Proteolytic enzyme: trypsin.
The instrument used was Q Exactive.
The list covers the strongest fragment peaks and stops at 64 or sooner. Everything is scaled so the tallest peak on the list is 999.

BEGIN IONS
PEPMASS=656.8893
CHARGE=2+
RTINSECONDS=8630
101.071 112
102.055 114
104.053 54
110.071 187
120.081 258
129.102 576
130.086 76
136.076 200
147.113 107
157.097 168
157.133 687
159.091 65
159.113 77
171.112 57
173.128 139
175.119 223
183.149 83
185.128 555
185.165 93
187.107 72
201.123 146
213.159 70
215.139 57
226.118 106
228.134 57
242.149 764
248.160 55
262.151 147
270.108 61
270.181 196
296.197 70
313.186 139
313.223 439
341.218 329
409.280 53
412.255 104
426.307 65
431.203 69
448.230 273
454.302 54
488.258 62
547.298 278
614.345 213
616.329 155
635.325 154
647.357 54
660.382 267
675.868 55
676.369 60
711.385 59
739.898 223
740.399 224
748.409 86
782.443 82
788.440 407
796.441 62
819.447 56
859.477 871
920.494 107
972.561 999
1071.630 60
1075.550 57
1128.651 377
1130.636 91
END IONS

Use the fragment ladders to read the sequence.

Neutral precursor mass: 1311.764 Da, from m/z 656.8893 at charge 2+.

y ladder, read from the C-terminal end, beginning with water plus a proton (19.018):
y1 175.119: +156.101 = R
y2 262.151: +87.032 = S
y3 448.230: +186.079 = W
y4 547.298: +99.068 = V
y5 660.382: +113.084 = L/I
y6 788.440: +128.058 = Q
y7 859.477: +71.037 = A
y8 972.561: +113.084 = L/I
y9 1071.630: +99.069 = V
y10 1128.651: +57.021 = G
Beyond the last y ion, up to the whole peptide (MH+): 184.12 = possibly A + L/I

Start at 1.007 (a proton) and follow the b series from the N-terminus:
b2 185.128: +184.121 = possibly A + L/I
b3 242.149: +57.021 = G
b4 341.218: +99.069 = V
b5 454.302: +113.084 = L/I

That gives (184.121 Da)GVLAQLVWSR; these steps do not settle the rest. L = Leu or Ile.

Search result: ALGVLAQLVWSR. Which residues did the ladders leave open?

184.121: AL, 184.121 by calculation
Its calculated mass is 1311.766 Da, and the precursor gives 1311.764.

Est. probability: 99%
Assignments: imm(Q) 101.071 | a2 157.133 | imm(W) 159.091 | int(LG) 171.112 | y1 175.119 | b2 185.128 | int(VL-CO) 185.165 | int(VL) 213.159 | b3 242.149 | y2 262.151 | int(LGV) 270.181 | int(LAQ) 313.186 | a4 313.223 | b4 341.218 | int(VLAQ) 412.255 | a5 426.307 | y3-NH3 431.203 | y3 448.230 | b5 454.302 | y4 547.298 | y5 660.382 | y6 788.440 | y7 859.477 | y8 972.561 | y9 1071.630 | y10 1128.651
Likely interfering peptide: GVSVTVLSPPITALFQGQR, charge 3, m/z 657.37; its peaks: b2 157.097 | y4 488.258 | y5 635.325 | y6 748.409 | y7 819.447 | y8 920.494 | y10 1130.636